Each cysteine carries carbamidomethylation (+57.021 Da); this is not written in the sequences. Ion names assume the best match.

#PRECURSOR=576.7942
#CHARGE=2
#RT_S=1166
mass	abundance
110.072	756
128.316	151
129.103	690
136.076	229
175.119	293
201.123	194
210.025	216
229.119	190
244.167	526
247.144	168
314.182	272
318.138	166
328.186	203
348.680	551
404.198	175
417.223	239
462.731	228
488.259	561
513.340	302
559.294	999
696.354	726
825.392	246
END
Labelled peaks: 175.119 y1 +R | 417.223 y4 +GQG | 488.259 y5 +A | 559.294 y6 +A | 696.354 y7 +H | 348.680 y7++ | 825.392 y8 +E | 462.731 y9++ +V | 229.119 b2 +ID | 328.186 b3 +V | 404.198 y8-H2O++ | 201.123 a2 | 110.072 imm(H)
Best candidate: IDVEHAAGQGR
Confidence: confident, 99%
Modified residues: none | Monoisotopic mass: 1151.5683 Da | Matched intensity: 66% | Cleavages seen: 7 of 10 | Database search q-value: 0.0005

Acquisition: Protease for the digest: trypsin. Fragmentation was carried out by HCD, with Q Exactive HF as the instrument.